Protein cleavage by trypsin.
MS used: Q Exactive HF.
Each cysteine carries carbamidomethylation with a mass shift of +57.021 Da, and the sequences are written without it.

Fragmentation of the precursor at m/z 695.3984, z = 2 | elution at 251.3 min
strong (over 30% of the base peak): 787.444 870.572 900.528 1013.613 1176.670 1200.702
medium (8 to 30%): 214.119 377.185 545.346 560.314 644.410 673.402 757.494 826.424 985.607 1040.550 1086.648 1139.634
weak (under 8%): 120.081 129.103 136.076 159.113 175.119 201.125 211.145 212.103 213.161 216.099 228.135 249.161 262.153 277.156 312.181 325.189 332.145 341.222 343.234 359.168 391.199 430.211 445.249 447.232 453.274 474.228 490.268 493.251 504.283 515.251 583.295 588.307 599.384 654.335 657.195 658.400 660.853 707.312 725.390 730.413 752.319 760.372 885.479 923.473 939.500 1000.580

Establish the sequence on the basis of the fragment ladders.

Charge 2+ and m/z 695.3984 put the neutral mass of the precursor at 1388.782 Da.

The y series is read from the C-terminus and starts from water plus a proton (19.018):
y1 175.119: +156.101 = R
y2 262.153: +87.034 = S
y4 447.232: +185.079 = a gap consistent with A + N, or G + Q
y5 560.314: +113.082 = L/I
y6 673.402: +113.088 = L/I
y7 787.444: +114.042 = N
y8 900.528: +113.084 = L/I
y9 1013.613: +113.085 = L/I
y10 1176.670: +163.057 = Y
MH+ - last y ion: 213.12 = a gap consistent with G + R, or N + V

b-ion ladder, read starting at the N-terminus, from a single proton (1.007):
b2 214.119: +213.112 = a gap consistent with G + R, or N + V
b3 377.185: +163.066 = Y
b4 490.268: +113.083 = L/I

What the steps support is [gap 213.112]YLLNLL[gap 185.079]SR; they leave the rest open. L = Leu or Ile.

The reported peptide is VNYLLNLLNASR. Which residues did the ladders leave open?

- VN: calculated 213.111, observed 213.112
- NA: calculated 185.080, observed 185.079
Total: 1388.778 Da calculated, 1388.782 Da from the precursor.

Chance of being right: 0.99
Ions assigned:
- y1 +R, 175.119
- y2 +S, 262.153
- y4 +NA, 447.232
- y5 +L, 560.314
- y6 +L, 673.402
- y7 +N, 787.444
- y8 +L, 900.528
- y9 +L, 1013.613
- y10 +Y, 1176.670
- b2 +VN, 214.119
- b3 +Y, 377.185
- b4 +L, 490.268
- b3-H2O, 359.168
- internal LN, 228.135
- internal YL-CO, 249.161
- internal YL, 277.156
- internal LLN, 341.222
- internal NYL, 391.199
- internal NYLL, 504.283
- imm(Y), 136.076
Looks chimeric with: SVNTDLLVGLLSR, charge 2, m/z 693.90; its peaks: y5 545.346, y6 644.410, y7 757.494, y9 985.607, y10 1086.648, y11 1200.702